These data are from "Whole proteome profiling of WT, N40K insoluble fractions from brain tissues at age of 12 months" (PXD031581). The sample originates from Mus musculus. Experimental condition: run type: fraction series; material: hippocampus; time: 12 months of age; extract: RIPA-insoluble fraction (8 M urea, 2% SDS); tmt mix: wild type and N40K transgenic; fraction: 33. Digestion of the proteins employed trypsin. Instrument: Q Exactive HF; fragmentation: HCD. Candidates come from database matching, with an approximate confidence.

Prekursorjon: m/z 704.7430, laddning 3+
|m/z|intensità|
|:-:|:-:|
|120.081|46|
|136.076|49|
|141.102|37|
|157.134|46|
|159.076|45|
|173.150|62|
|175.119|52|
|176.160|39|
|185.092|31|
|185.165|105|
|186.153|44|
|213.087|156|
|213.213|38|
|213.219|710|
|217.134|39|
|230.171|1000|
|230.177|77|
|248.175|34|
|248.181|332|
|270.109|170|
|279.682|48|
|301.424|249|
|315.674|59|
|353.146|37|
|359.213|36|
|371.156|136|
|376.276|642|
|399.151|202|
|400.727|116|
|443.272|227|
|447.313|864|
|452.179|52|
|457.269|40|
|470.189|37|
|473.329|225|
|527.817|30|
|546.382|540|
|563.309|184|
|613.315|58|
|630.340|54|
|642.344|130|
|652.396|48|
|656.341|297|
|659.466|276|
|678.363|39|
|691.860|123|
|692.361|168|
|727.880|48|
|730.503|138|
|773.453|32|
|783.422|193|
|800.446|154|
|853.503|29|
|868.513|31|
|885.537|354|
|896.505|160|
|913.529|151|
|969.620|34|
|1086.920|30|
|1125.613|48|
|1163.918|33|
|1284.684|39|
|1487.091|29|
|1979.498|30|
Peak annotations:
376.276 y_1
447.313 y_2
546.382 y_3
659.466 y_4
730.503 y_5
359.213 b_1
630.340 b_3
315.674 b_3++
800.446 b_5
400.727 b_5++
913.529 b_6
457.269 b_6++
1125.613 b_8
563.309 b_8++
656.341 b_10++
691.860 b_11++
613.315 b_3-NH3
783.422 b_5-NH3
896.505 b_6-NH3
885.537 a_6
185.092 internal PD-CO
213.087 internal PD
270.109 internal PDG
399.151 internal PDGE
470.189 internal PDGEA
230.171 whole tag
692.361 b_11++ 13C
Best hit: (tmt)-ERDLGIPDGEAALVAK(tmt) (confident, 99%)
Modifications: a TMT 6/10/11-plex tag on the N-terminus and a TMT 6/10/11-plex tag on K16; Theoretical neutral mass: 2111.1992 Da; Mass error: +3.8 ppm; Protein match: KN motif and ankyrin repeat domain-containing protein 2 (Kank2, Q8BX02); Position in protein: 275-290; Order not shown by the fragments: R2-D3, L4-G5, P7-D8, G9-E10